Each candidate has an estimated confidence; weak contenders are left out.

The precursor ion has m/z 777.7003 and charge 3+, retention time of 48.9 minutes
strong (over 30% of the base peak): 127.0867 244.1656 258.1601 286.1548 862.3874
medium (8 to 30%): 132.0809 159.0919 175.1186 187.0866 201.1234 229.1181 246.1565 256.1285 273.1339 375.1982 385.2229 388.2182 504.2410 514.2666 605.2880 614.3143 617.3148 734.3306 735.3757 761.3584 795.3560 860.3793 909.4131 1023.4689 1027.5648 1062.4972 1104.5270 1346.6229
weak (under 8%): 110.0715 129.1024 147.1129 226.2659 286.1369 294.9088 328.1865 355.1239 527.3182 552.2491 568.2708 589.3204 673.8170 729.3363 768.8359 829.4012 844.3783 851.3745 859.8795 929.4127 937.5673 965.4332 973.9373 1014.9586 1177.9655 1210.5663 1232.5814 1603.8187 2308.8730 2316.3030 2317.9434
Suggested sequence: VWVEVEDQNQK[GG]QETEEAR - 99%
Elemental formula: C97H151N29O38
Mass error: +0.7 ppm
Cleavages seen: 15 of 17
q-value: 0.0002
Precursor neutral mass: 2330.079 Da
Marked peaks:
159.0919: imm. W
175.1186: y1
201.1234: VE-CO internal
229.1181: VE internal
246.1565: y2
258.1601: a2
286.1548: b2
328.1865: VEV internal
375.1982: y3
385.2229: b3
504.2410: y4
514.2666: b4
605.2880: y5
673.8170: y10^2+
729.3363: y11-NH3^2+
734.3306: y6
795.3560: y12^2+
844.3783: y7-H2O
851.3745: y13-NH3^2+
859.8795: y13^2+
860.3793: y13^2+ isotope
862.3874: y7
909.4131: y14^2+
973.9373: y15^2+
1014.9586: y16-NH3^2+
1023.4689: y16^2+
1104.5270: y8
1232.5814: y9
1346.6229: y10

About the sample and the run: Organism of origin: Phaffia rhodozyma. Proteins were subjected to digestion with trypsin. Instrument = Q Exactive HF-X; fragmentation = HCD.